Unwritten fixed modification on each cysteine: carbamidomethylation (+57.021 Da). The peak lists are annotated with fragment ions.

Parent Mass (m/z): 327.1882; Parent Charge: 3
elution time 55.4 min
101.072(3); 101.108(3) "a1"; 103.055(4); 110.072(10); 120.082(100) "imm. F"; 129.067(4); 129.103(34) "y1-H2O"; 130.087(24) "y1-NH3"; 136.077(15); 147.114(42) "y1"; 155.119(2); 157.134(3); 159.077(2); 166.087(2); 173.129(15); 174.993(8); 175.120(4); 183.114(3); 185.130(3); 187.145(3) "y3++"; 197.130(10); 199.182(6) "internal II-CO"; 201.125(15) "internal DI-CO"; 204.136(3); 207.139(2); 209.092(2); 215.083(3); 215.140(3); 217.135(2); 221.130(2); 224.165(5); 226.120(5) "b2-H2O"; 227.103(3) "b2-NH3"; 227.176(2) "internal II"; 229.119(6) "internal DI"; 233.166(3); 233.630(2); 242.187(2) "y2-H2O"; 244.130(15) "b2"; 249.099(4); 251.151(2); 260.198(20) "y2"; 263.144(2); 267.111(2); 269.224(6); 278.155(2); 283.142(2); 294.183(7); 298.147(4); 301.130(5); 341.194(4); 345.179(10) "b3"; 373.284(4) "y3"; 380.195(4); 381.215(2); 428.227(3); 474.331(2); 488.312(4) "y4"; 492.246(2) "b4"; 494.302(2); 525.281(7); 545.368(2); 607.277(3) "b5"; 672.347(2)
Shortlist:
1. KDTFDIIK 0.99
Formula: C45H74N10O14
Theoretical neutral mass: 978.5386 Da
Mass error: +4.3 ppm
Intensity explained: 63%
From protein: Phm7p (PHM7, A0A1D8PI19)
Location: 834-841
Neutral mass: 978.543 Da
Residues whose order the peaks leave open: K1-D2

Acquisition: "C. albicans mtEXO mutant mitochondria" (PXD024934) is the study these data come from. Organism(s): Candida albicans. Sample conditions: material: isolated mitochondria; extract: FASP trypsin digest. Proteins were cut into peptides with trypsin. Instrument = LTQ Orbitrap Elite; fragmentation = HCD.